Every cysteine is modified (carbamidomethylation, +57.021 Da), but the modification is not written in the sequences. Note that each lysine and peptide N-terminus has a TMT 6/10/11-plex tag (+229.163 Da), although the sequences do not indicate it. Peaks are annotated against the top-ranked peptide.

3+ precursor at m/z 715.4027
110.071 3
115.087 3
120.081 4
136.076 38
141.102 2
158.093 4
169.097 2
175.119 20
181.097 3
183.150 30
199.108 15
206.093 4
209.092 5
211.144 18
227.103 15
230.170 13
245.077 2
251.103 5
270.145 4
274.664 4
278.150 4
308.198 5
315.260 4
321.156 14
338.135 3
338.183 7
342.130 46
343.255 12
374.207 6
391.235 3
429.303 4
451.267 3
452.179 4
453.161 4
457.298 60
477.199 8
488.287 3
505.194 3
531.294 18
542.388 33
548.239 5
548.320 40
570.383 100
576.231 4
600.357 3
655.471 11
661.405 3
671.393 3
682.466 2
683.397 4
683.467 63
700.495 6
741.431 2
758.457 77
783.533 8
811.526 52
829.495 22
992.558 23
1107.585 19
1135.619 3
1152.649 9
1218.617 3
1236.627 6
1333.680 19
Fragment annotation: imm(Y) = 136.076; internal AP-CO = 141.102; y1-NH3 = 158.093; internal AP = 169.097; y1 = 175.119; internal PI-CO = 183.150; internal PE-CO = 199.108; internal PE-H2O = 209.092; internal PI = 211.144; internal PE = 227.103; intact tag = 230.170; internal ED = 245.077; y4++ = 274.664; internal PIP = 308.198; a1 = 315.260; y2-NH3 = 321.156; y2 = 338.183; internal PED = 342.130; b1 = 343.255; internal PIY = 374.207; a2 = 429.303; y3 = 451.267; b2 = 457.298; internal PEDY = 505.194; y4-NH3 = 531.294; a3 = 542.388; y4 = 548.320; b3 = 570.383; internal PEDYA = 576.231; a4 = 655.471; y5 = 661.405; b4 = 683.467; y6-NH3 = 741.431; y6 = 758.457; a5 = 783.533; b5 = 811.526; y7 = 829.495; y8 = 992.558; y9 = 1107.585; b8-NH3 = 1135.619; b8 = 1152.649; y10-H2O = 1218.617; y10 = 1236.627; y11 = 1333.680
Peptide call: LNLIQPEDYAPIPIYR, 99%
Modified residues: only the fixed ones
Calculated monoisotopic mass: 2143.1880 Da
Mass error: -0.8 ppm
Bond coverage: 15 of 15
Source protein: 2-oxoisovalerate dehydrogenase subunit alpha (Bckdha, Q9VHB8)
Precursor neutral mass: 2143.186 Da
Order taken from the database: none

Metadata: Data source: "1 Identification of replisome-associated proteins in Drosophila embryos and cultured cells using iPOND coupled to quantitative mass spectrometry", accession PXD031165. Organism of origin: Drosophila melanogaster. Sample details: extract: iPOND streptavidin pull-down of EdU-labelled nascent chromatin; multiplexed conditions: EdU pulse and thymidine chase replicates. Digest: trypsin. Frag. method: HCD.